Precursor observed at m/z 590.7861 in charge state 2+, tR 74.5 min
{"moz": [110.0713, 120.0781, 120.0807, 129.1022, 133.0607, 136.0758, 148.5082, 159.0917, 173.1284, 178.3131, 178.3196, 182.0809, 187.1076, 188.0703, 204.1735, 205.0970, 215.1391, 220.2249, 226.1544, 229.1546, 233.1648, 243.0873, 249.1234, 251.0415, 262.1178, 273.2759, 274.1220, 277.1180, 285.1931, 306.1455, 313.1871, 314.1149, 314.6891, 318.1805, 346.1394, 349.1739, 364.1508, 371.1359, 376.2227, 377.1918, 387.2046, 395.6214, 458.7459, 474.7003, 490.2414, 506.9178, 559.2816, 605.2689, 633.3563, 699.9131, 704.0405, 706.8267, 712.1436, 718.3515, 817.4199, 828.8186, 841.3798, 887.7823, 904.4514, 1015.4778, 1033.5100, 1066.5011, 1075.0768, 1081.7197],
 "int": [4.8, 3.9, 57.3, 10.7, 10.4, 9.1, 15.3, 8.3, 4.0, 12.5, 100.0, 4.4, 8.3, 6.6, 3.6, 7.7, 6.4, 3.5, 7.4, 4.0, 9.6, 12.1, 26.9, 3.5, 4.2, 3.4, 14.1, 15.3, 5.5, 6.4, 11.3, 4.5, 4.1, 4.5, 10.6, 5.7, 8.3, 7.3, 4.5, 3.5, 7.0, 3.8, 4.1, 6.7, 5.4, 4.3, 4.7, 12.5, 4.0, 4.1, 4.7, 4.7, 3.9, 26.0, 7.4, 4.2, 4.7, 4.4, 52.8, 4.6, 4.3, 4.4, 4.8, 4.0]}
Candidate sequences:
- FESVLDREW	0.99
PTMs: none | Elemental formula: C54H77N13O17 | Calculated mass: 1179.5560 Da | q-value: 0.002 | Protein match: Dermatopontin (DPT, Q07507) | Protein positions: 120-128 | Species: Homo sapiens | Observed mass: 1179.558 Da
Explained peaks: imm(F) 120.0807; imm(W) 159.0917; y1 205.0970; a2 249.1234; b2 277.1180; b3-H2O 346.1394; b3 364.1508; y3 490.2414; y4 605.2689; y5 718.3515; y6 817.4199; y7 904.4514; y8-H2O 1015.4778

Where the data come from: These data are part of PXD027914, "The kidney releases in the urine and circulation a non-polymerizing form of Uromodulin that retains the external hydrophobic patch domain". The sample was obtained from Homo sapiens. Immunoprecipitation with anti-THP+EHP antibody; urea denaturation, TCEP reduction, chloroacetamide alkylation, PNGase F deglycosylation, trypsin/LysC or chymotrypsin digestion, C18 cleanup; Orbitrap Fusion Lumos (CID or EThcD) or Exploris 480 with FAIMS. Sample details: method: Orbitrap Fusion Lumos, chymotrypsin digest, EThcD. The proteins were cleaved with chymotrypsin. Precursors were fragmented using HCD.